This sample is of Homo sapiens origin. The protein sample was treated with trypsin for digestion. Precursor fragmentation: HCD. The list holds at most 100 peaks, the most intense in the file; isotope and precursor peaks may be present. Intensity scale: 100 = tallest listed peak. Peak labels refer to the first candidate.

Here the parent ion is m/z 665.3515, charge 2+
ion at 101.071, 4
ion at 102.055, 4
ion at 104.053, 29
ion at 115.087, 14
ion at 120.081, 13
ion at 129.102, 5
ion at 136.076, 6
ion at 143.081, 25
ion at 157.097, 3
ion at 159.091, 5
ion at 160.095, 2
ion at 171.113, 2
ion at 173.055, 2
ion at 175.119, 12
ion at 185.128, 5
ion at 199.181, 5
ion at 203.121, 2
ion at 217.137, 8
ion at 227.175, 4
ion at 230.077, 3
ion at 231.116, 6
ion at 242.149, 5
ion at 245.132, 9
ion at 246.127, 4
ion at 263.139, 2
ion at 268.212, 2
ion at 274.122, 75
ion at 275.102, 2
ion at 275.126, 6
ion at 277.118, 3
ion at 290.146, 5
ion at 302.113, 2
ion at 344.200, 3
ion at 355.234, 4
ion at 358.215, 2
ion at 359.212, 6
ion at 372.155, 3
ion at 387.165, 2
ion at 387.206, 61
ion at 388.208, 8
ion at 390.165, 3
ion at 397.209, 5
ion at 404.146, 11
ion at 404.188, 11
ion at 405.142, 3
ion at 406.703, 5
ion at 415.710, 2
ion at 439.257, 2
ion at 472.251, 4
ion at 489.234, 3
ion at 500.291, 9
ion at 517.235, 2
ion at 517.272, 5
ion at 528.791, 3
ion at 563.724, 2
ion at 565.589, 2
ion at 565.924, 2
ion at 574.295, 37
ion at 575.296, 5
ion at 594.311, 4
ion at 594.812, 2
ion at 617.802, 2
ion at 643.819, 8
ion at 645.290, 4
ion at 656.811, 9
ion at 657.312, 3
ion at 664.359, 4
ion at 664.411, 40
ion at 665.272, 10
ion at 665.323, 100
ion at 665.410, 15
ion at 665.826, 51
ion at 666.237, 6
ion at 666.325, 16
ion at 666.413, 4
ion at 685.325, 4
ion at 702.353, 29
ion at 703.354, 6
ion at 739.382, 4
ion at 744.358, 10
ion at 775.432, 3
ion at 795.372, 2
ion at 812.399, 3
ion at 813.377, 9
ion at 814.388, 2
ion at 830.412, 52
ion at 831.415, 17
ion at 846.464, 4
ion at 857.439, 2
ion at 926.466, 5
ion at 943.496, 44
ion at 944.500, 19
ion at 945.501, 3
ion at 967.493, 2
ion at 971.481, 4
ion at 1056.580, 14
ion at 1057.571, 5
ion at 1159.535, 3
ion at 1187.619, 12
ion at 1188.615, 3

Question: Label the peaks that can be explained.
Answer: 175.12 -> y1 | 290.15 -> y2 | 404.19 -> y3 | 517.27 -> y4 | 574.30 -> y5 | 702.35 -> y6 | 830.41 -> y7 | 415.71 -> y7^2 | 943.50 -> y8 | 472.25 -> y8^2 | 1056.58 -> y9 | 528.79 -> y9^2 | 1187.62 -> y10 | 594.31 -> y10^2 | 143.08 -> b1 | 274.12 -> b2 | 387.21 -> b3 | 500.29 -> b4 | 387.17 -> y3-NH3 | 685.33 -> y6-NH3 | 812.40 -> y7-H2O | 406.70 -> y7-H2O^2 | 926.47 -> y8-NH3 | 739.38 -> b6-NH3 | 115.09 -> a1 | 246.13 -> a2 | 359.21 -> a3 | 171.11 -> GL internal | 199.18 -> LL-CO internal | 217.14 -> ML-CO internal | 227.18 -> LL internal | 230.08 -> ND internal | 242.15 -> LQ internal | 245.13 -> ML internal | 355.23 -> LLQ internal | 358.22 -> MLL internal | 101.07 -> immonium Q | 104.05 -> immonium M | 275.13 -> b2+i | 388.21 -> b3+i | 575.30 -> y5+i | 594.81 -> y10^2+i | 703.35 -> y6+i | 831.42 -> y7+i | 944.50 -> y8+i | 945.50 -> y8+2i | 1188.62 -> y10+i

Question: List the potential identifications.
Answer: (carb)-VMLLQQGLNDR
Certainty: 0.99

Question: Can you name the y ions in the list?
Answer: y1, y2, y3, y4, y5, y6, y7, y8, y9 and y10.

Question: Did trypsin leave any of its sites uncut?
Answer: Missed cleavages: none.

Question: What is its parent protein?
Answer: Condensin complex subunit 3 (NCAPG, Q9BPX3), residues 247 to 257.